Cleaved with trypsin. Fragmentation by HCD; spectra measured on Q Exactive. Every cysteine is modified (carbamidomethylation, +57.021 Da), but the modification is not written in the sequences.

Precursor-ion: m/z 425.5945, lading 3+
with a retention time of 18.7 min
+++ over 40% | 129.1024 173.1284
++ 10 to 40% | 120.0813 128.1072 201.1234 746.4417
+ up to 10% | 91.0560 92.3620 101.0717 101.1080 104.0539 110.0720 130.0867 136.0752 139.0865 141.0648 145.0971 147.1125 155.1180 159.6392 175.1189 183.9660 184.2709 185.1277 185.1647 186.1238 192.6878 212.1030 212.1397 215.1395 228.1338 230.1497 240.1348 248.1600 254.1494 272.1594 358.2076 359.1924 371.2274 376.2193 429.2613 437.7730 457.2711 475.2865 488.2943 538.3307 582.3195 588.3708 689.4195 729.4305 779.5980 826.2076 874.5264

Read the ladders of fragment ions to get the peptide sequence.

The precursor at m/z 425.5945, charge 3+, has a neutral mass of 1273.762 Da.

y ladder (C-terminus first), start = water + proton (19.018):
y1 147.1125: +128.0947 = K
y2 248.1600: +101.0475 = T
y3 376.2193: +128.0593 = Q
y4 475.2865: +99.0672 = V
y5 588.3708: +113.0843 = L/I
y6 689.4195: +101.0487 = T
y7 746.4417: +57.0222 = G
y8 874.5264: +128.0847 = K
From the last y ion to the intact peptide (MH+): 400.24 = residues not identified by this step

Putting the steps together: (400.24 Da)KGTLVQTK. This is not a full sequence. Leu and Ile weigh the same, so both are written L.

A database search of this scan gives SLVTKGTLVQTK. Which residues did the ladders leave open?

SLVT weighs 400.232, for the gap of 400.24.
The peptide's calculated mass is 1273.761 Da.

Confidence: 99%
Annotated peaks: 101.0717 is Imm-Q; 101.1080 is Imm-K; 129.1024 is y1-H2O; 130.0867 is y1-NH3; 147.1125 is y1; 173.1284 is a2; 186.1238 is KG internal; 201.1234 is b2; 215.1395 is TL internal; 228.1338 is VQ internal; 230.1497 is y2-H2O; 248.1600 is y2; 254.1494 is GTL-H2O internal; 272.1594 is GTL internal; 358.2076 is y3-H2O; 359.1924 is y3-NH3; 371.2274 is GTLV internal; 376.2193 is y3; 429.2613 is y8-NH3++; 437.7730 is y8++; 457.2711 is y4-H2O; 475.2865 is y4; 488.2943 is y9++; 588.3708 is y5; 689.4195 is y6; 746.4417 is y7; 874.5264 is y8